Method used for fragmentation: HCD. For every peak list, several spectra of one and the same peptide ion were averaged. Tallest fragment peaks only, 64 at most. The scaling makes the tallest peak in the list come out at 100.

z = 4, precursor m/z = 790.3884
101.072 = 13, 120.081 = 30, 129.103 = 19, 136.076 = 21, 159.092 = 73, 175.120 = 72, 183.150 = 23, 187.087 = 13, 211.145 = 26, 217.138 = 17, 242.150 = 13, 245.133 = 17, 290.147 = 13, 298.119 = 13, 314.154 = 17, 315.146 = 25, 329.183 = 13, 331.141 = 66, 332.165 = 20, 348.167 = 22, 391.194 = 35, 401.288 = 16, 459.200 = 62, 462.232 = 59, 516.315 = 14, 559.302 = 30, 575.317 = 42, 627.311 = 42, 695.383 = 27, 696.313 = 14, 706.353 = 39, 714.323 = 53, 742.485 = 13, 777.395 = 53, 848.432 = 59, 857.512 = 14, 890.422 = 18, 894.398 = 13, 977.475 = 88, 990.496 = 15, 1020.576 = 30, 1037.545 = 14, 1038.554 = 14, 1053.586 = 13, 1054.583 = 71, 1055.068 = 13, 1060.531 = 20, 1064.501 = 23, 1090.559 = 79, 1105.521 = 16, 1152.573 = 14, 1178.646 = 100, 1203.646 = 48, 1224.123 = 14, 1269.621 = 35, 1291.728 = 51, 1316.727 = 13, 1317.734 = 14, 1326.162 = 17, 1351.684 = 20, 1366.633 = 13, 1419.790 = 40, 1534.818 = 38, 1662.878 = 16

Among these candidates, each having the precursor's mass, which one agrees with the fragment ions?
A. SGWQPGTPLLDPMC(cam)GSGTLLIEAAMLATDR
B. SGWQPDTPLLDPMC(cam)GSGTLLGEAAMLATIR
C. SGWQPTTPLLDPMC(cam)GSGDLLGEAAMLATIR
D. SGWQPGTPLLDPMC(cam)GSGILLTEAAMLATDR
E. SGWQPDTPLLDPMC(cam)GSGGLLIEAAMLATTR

(A)
b and y ions with a match: 17 for A, 3 for B, 4 for C, 14 for D and 3 for E.

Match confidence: 99%
Peak annotations:
m/z 101.072: Q immonium
m/z 159.092: W immonium
m/z 175.120: y1+
m/z 183.150: int PL-CO
m/z 211.145: int PL
m/z 217.138: int ML-CO
m/z 245.133: int ML
m/z 290.147: y2+
m/z 315.146: int WQ
m/z 331.141: b3+
m/z 391.194: y3+
m/z 459.200: b4+
m/z 462.232: y4+
m/z 575.317: y5+
m/z 696.313: b7-H2O+
m/z 706.353: y6+
m/z 714.323: b7+
m/z 777.395: y7+
m/z 848.432: y8+
m/z 977.475: y9+
m/z 1037.545: b10+
m/z 1038.554: b10+ 13C
m/z 1090.559: y10+
m/z 1152.573: b11+
m/z 1203.646: y11+
m/z 1316.727: y12+
m/z 1317.734: y12+ 13C